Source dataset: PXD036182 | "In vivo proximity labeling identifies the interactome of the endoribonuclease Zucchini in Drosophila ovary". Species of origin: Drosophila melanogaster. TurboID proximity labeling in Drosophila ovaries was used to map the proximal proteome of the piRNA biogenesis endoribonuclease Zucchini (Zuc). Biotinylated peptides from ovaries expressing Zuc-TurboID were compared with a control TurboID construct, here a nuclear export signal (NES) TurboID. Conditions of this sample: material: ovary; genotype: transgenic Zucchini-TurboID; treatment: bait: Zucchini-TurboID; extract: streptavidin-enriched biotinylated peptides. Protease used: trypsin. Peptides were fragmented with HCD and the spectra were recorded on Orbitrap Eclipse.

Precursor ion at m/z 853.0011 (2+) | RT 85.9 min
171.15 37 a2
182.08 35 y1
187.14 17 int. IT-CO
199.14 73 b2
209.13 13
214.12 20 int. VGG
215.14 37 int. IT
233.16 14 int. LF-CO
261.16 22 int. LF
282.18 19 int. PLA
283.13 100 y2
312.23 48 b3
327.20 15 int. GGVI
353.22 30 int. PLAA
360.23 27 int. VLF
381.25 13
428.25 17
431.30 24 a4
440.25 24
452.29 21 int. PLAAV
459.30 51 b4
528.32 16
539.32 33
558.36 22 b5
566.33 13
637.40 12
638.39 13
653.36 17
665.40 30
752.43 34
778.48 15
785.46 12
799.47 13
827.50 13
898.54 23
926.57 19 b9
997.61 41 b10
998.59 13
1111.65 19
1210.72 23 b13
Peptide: VVLFVSPLAAVGGVITY
Reliability: very strong
Mods: none
Backbone bonds with an ion: 9 of 16
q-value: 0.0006
Organism: Drosophila melanogaster
Observed mass: 1703.988 Da
Stretches of unproven order: S6-A9, V11-G13, V14-I15